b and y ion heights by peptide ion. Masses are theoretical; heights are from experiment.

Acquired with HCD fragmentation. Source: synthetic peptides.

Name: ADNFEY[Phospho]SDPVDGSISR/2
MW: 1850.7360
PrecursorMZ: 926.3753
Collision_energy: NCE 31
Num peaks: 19
175.119 80 y1
187.071 40 b2
262.151 100 y2
301.114 170 b3
375.235 70 y3
448.183 30 b4
462.267 60 y4
519.289 400 y5
577.225 30 b5
634.315 250 y6
702.788 30 y12++
776.322 20 y13++
820.255 30 b6
830.437 999 y8
945.464 200 y9
1032.496 290 y10
1275.525 180 y11
1404.568 90 y12
1551.636 30 y13

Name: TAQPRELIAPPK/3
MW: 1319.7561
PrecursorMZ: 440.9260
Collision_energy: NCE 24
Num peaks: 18
147.113 20 y1
173.092 210 b2
206.631 20 y4++
244.166 50 y2
301.151 40 b3
341.218 320 y3
398.719 20 b7++
412.255 120 y4
455.261 10 b8++
490.780 20 b9++
510.814 969 y9++
525.340 30 y5
574.843 999 y10++
610.362 450 y11++
683.347 20 b6
796.431 60 b7
909.515 20 b8
980.552 20 b9

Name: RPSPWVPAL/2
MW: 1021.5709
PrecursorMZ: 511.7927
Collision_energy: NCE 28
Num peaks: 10
132.102 40 y1
203.139 30 y2
300.192 619 y3
312.666 10 b5++
362.200 30 b6++
399.260 10 y4
410.727 30 b7++
624.325 120 b5
723.394 999 b6
891.484 80 b8

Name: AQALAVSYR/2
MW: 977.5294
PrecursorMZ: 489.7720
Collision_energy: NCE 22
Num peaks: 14
175.119 20 y1
200.103 979 b2
271.140 589 b3
338.182 30 y2
384.224 160 b4
390.224 20 y7++
425.214 220 y3
454.253 80 y8++
455.261 100 b5
524.283 310 y4
554.330 40 b6
595.320 549 y5
708.404 380 y6
779.441 999 y7

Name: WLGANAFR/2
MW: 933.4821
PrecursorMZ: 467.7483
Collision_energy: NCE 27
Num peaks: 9
175.119 20 y1
300.171 90 b2
322.187 10 y2
357.192 20 b3
393.224 20 y3
507.267 50 y4
578.305 90 y5
635.326 999 y6
748.410 270 y7

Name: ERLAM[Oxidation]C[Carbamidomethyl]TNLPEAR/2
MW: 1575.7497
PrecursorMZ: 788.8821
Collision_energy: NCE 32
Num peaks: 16
175.119 360 y1
246.156 999 y2
286.151 130 b2
470.272 50 b4
472.251 320 y4
585.336 80 y5
699.378 120 y6
724.361 310 y12++
800.426 100 y7
960.457 170 y8
992.429 110 b8
1105.513 200 b9
1107.492 50 y9
1178.529 100 y10
1291.613 50 y11
1331.608 260 b11

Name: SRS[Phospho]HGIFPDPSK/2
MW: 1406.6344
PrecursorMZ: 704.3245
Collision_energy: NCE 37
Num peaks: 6
147.113 210 y1
234.145 330 y2
331.198 999 y3
446.225 30 y4
543.277 140 y5
690.346 110 y6

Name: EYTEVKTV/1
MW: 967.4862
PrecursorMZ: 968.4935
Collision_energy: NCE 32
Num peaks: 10
219.134 130 y2
293.113 480 b2
347.229 869 y3
394.161 470 b3
446.297 310 y4
523.203 999 b4
622.272 509 b5
676.388 120 y6
750.367 130 b6
851.415 519 b7

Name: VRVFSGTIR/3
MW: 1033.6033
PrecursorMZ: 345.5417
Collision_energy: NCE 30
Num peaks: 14
175.119 781 y1
195.129 54 y3++
256.177 963 b2
288.203 599 y2
295.176 54 b5++
355.245 763 b3
389.251 472 y3
446.272 999 y4
468.275 164 y8++
502.314 545 b4
533.304 726 y5
589.346 73 b5
646.367 109 b6
680.373 36 y6

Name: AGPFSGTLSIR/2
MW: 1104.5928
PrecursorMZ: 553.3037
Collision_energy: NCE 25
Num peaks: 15
175.119 20 y1
226.119 60 b3
288.203 10 y2
373.187 40 b4
375.235 50 y3
460.219 80 b5
488.319 40 y4
489.274 999 y9++
517.241 10 b6
517.785 150 y10++
589.367 50 y5
646.388 320 y6
733.420 360 y7
880.489 120 y8
977.541 20 y9

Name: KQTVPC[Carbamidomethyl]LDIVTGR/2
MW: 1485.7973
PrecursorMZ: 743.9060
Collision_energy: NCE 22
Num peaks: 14
257.161 60 b2
333.188 20 y3
358.208 30 b3
457.277 460 b4
515.771 70 y9++
545.341 110 y5
565.305 20 y10++
660.367 30 y6
679.858 260 y12++
942.471 80 b8
1030.535 999 y9
1129.603 70 y10
1230.651 190 y11
1358.710 60 y12